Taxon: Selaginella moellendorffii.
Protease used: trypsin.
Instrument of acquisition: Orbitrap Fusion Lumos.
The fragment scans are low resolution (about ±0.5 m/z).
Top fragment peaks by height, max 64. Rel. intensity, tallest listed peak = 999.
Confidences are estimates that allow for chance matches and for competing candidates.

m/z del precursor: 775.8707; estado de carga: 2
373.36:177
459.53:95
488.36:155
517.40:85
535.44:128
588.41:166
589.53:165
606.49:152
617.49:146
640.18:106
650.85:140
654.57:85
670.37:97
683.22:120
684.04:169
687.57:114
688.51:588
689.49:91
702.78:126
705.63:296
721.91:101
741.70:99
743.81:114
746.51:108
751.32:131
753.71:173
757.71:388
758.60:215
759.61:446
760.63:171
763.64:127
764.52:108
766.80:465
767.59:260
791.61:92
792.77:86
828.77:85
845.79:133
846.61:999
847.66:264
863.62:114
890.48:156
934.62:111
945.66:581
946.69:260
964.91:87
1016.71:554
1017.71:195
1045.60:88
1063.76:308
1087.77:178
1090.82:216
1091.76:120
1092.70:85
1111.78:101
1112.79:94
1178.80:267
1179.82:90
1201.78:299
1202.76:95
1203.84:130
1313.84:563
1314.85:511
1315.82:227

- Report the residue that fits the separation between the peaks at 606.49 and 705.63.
  The spacing comes out at 99.14. That corresponds to valine (V), residue mass 99.07.

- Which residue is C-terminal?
  Lysine, symbol K.

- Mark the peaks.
  m/z 846.61: y8
m/z 688.51: y6
m/z 945.66: y9
m/z 1016.71: y10
m/z 766.80: prec-H2O(2+)
m/z 759.61: y7
m/z 1063.76: b11
m/z 1201.78: y12
m/z 705.63: b7
m/z 1178.80: b12
m/z 847.66: y8 isotope
m/z 946.69: y9 isotope
m/z 1017.71: y10 isotope
m/z 1087.77: y11
m/z 373.36: y3
m/z 760.63: y7 isotope
m/z 588.41: b6-H2O
m/z 488.36: y4
m/z 606.49: b6
m/z 617.49: y5
m/z 535.44: b5
m/z 687.57: b7-H2O
m/z 863.62: b9
m/z 934.62: b10
m/z 1202.76: y12 isotope
m/z 689.49: y6 isotope
m/z 1179.82: b12 isotope
m/z 517.40: b5-H2O

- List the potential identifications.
  #1 SYVNAAVSAAEDPEK, probability 99%

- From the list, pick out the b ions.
  b5, b6, b7, b9, b10, b11 and b12.

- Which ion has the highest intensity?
  That's y8 at m/z 846.61, in other words the last 8 residues (SAAEDPEK), charge 1+.